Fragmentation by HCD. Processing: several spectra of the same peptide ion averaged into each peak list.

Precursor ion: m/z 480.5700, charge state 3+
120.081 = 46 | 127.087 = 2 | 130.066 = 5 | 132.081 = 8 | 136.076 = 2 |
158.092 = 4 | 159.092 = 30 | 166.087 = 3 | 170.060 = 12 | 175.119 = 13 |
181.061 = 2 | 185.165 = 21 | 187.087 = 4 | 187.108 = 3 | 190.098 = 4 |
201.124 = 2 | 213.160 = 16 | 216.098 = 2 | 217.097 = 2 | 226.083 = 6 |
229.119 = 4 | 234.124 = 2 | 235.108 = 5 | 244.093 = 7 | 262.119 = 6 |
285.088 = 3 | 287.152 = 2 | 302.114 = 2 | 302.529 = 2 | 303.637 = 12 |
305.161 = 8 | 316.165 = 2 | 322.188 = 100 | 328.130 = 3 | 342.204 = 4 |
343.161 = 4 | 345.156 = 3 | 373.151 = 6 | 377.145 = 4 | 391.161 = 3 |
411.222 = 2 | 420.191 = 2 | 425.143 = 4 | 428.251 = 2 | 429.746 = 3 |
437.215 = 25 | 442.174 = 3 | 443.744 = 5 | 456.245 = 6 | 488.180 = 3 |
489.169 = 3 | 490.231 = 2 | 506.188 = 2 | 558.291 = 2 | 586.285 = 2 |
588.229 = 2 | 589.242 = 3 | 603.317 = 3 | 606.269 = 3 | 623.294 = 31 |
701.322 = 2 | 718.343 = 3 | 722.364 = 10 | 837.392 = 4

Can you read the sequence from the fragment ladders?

The precursor has m/z 480.5700 and charge 3+, which gives a neutral mass of 1438.688 Da.

y series, C-terminal residue first, counted from water plus a proton (19.018):
y1 175.119: +156.101 = R
y2 322.188: +147.069 = F
y3 437.215: +115.027 = D
y4 623.294: +186.079 = W
y5 722.364: +99.070 = V
y6 837.392: +115.028 = D
Whole peptide (MH+) minus the last y ion: 602.30 = a stretch of undetermined residues

b ladder (N-terminus first), start = proton (1.007):
b2 213.160: +212.153 = a gap that may be L/I + V (this step gives no order)
b3 342.204: +129.044 = E
b4 456.245: +114.041 = N
b5 603.317: +147.072 = F
b6 718.343: +115.026 = D

So far the sequence reads {212.153}ENFDVWDFR, with masses in place of the unread parts.

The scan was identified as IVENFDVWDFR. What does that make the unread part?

212.153: IV, 212.152 by calculation
Its calculated mass is 1438.688 Da, and the precursor gives 1438.688.

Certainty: 99%
Peak identities: 120.081: imm F, 158.092: y1-NH3+, 159.092: imm W, 175.119: y1+, 185.165: a2+, 201.124: int(VE-CO), 213.160: b2+, 216.098: int(EN-CO), 226.083: int(EN-H2O), 229.119: int(VE), 234.124: int(NF-CO), 244.093: int(EN), 262.119: int(NF), 302.114: int(WD), 303.637: y4-NH3++, 305.161: y2-NH3+, 322.188: y2+, 342.204: b3+, 343.161: int(VEN), 373.151: int(ENF-H2O), 377.145: int(NFD), 391.161: int(ENF), 420.191: y3-NH3+, 428.251: a4+, 437.215: y3+, 456.245: b4+, 490.231: int(VENF), 506.188: int(ENFD), 586.285: b5-NH3+, 603.317: b5+, 606.269: y4-NH3+, 623.294: y4+, 718.343: b6+, 722.364: y5+, 837.392: y6+